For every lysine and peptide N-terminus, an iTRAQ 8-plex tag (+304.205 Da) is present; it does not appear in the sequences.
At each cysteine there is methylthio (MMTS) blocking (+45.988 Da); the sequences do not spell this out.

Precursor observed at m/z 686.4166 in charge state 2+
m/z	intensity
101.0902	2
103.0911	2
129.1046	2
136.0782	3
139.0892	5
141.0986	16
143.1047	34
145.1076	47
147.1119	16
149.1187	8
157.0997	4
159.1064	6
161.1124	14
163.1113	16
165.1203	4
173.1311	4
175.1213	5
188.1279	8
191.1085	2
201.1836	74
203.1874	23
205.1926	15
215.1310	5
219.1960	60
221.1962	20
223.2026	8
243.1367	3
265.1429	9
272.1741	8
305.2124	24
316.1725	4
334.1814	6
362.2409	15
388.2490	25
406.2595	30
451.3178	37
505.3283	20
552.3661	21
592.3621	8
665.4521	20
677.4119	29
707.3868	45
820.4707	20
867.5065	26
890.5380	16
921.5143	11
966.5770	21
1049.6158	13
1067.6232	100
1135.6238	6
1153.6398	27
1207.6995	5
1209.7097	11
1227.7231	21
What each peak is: 451.3178 y(1) | 552.3661 y(2) | 665.4521 y(3) | 867.5065 y(5) | 966.5770 y(6) | 406.2595 b(1) | 505.3283 b(2) | 592.3621 b(3) | 707.3868 b(4) | 820.4707 b(5) | 921.5143 b(6) | 677.4119 precursor-H2O 2+ | 305.2124 whole tag
Proposed peptide: TVSDITK
Certainty: more likely than not, 70%
Next best: TVSDLTK (less likely, 30%)
These differ only by I and L, which have the same mass.
Neutral mass: 1370.819 Da

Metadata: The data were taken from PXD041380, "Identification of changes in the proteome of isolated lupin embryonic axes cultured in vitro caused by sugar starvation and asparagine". Species in the dataset: Lupinus albus and Lupinus mutabilis. Conditions of this sample: material: embryonic axes; time: 96 h in vitro culture; medium: Heller medium. The enzyme used for digestion was trypsin. Analysis was carried out on Q Exactive.